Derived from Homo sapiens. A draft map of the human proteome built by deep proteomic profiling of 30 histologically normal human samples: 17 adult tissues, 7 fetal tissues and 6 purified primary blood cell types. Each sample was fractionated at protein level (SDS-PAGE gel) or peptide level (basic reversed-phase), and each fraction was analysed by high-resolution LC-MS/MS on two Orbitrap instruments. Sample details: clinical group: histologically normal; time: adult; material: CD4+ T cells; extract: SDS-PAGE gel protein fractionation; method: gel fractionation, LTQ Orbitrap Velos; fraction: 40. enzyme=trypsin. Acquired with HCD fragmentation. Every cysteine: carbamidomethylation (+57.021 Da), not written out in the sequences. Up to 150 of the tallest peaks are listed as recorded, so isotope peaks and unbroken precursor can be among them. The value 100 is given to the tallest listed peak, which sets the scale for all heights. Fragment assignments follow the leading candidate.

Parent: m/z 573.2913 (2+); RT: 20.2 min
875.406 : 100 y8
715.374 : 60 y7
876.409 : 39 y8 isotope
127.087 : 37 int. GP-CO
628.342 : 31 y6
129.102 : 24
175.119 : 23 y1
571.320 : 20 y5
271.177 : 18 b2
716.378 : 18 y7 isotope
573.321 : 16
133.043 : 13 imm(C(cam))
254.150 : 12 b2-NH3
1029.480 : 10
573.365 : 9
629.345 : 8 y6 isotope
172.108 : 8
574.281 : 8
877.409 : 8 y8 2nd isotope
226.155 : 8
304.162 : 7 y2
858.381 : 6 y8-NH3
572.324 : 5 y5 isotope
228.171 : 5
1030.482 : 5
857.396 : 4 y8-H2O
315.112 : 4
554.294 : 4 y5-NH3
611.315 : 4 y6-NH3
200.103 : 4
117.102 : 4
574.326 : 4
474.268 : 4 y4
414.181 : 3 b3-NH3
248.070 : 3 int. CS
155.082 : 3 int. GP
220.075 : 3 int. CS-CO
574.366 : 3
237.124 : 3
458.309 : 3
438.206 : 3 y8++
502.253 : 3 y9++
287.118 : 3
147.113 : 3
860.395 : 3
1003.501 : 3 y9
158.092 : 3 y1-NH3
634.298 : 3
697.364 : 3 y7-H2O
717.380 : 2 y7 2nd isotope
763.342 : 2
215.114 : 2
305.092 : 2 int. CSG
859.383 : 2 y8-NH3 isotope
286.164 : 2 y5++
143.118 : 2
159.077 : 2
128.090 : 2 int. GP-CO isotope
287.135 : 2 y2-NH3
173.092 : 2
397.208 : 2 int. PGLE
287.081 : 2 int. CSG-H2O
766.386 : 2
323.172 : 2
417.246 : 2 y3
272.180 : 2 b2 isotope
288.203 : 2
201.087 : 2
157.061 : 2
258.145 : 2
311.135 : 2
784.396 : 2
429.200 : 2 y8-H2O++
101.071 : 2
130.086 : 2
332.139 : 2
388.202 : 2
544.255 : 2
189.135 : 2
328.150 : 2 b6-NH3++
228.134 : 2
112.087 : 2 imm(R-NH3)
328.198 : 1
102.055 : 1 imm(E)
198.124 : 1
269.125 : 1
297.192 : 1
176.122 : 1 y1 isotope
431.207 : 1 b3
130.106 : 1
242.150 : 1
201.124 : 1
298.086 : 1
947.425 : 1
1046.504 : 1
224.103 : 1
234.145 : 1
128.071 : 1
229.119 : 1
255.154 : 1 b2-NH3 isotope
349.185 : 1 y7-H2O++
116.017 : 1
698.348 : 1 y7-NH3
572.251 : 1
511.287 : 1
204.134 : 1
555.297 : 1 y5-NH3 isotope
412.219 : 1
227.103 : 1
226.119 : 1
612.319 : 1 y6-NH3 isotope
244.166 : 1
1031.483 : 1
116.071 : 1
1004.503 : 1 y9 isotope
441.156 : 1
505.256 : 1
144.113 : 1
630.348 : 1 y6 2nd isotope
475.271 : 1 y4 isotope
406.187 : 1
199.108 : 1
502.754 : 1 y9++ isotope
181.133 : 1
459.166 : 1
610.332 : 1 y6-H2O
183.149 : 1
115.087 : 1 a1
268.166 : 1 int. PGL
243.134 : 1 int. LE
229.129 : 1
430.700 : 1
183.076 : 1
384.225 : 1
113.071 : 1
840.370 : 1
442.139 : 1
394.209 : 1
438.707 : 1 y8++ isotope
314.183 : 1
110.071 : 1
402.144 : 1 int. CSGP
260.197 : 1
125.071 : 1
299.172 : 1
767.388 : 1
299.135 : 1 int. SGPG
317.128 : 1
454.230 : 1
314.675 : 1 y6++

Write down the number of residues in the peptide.
A total of 10 residues.

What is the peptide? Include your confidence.
(carb)-VKCSGPGLER (confidence 0.99)

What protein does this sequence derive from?
Filamin-A (FLNA, P21333), residues 1163 to 1172.

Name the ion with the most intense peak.
m/z 875.406 is y8: the last 8 residues (CSGPGLER), charge 1+.

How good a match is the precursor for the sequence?
Calculated m/z 573.2902 implies an error of +1.9 ppm.

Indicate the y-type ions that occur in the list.
y1, y2, y3, y4, y5, y6, y7, y8 and y9.